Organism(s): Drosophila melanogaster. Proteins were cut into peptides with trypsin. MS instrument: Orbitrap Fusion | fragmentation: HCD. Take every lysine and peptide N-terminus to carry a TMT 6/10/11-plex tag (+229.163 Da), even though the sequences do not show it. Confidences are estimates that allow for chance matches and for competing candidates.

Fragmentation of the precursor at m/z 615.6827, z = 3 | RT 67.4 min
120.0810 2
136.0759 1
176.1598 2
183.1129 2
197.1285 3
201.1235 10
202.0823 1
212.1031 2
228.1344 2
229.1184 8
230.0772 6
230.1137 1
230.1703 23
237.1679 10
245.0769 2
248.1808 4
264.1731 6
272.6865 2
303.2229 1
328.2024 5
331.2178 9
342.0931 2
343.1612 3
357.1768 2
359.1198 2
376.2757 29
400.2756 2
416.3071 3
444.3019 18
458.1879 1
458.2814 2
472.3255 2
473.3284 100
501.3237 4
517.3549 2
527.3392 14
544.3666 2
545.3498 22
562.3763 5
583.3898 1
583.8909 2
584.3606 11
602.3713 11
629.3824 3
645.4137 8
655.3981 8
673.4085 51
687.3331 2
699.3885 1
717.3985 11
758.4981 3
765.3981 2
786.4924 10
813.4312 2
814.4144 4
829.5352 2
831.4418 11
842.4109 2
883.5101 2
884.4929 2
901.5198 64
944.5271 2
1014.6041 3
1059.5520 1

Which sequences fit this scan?
TLTQIDINDEPK
Estimated probability: 0.99

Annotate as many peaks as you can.
201.1235: int(ID-CO); 202.0823: int(ND-CO); 212.1031: int(TQ-H2O); 228.1344: int(IN); 229.1184: int(ID); 230.0772: int(ND); 230.1137: int(TQ); 230.1703: intact tag; 237.1679: y2^2; 245.0769: int(DE); 303.2229: a1; 331.2178: b1; 343.1612: int(DIN); 357.1768: int(QID); 359.1198: int(NDE); 376.2757: y1; 416.3071: a2; 444.3019: b2; 458.1879: int(DIND); 473.3284: y2; 517.3549: a3; 527.3392: b3-H2O; 545.3498: b3; 584.3606: y3-H2O; 602.3713: y3; 645.4137: a4; 655.3981: b4-H2O; 673.4085: b4; 699.3885: y4-H2O; 717.3985: y4; 758.4981: a5; 786.4924: b5; 813.4312: y5-H2O; 814.4144: y5-NH3; 831.4418: y5; 883.5101: b6-H2O; 884.4929: b6-NH3; 901.5198: b6; 944.5271: y6; 1014.6041: b7; 1059.5520: y7

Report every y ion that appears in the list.
y1, y2, y3, y4, y5, y6 and y7.